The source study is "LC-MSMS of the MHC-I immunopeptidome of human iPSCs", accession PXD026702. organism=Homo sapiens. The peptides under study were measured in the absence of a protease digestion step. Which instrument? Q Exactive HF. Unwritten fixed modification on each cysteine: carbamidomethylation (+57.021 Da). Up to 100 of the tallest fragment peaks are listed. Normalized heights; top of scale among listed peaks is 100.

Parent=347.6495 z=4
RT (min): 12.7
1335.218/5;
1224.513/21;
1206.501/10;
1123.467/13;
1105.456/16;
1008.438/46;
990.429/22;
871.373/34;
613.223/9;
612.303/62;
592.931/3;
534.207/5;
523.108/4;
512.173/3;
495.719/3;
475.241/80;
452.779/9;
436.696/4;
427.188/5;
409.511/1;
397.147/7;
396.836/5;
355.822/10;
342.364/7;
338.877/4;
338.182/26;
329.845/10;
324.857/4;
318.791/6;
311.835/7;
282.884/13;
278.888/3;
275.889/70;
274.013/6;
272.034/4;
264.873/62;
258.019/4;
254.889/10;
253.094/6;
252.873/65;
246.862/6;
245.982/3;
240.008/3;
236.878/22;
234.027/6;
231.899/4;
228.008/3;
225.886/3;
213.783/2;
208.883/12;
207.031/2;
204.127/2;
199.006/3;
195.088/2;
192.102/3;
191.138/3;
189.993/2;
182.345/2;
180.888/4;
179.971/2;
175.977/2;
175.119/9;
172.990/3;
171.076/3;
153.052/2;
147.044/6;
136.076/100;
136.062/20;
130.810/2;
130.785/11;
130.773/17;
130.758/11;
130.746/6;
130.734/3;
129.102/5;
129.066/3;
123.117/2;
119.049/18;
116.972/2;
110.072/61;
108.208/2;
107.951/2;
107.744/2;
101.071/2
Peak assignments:
imm(H) 110.072
imm(Y) 136.076
y1 175.119
internal HG 195.088
internal DH 253.094
y2 338.182
internal DHGS 397.147
y7-18^2 427.188
y3 475.241
y8-18^2 495.719
y4 612.303
y7 871.373
y8-18 990.429
y8 1008.438
y9-18 1105.456
y9 1123.467
y10-18 1206.501
y10 1224.513
Candidates: {"YTDHGSDHHYR": "99%"}
Chemical formula: C59H78N20O20; Theoretical neutral mass: 1386.5701 Da; Share of listed intensity explained: 49%; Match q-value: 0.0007; Protein match: RNA-binding protein 7 (RBM7, Q9Y580); Position in protein: 219-229; Measured neutral mass: 1386.569 Da; Residues whose order the peaks leave open: G5-D7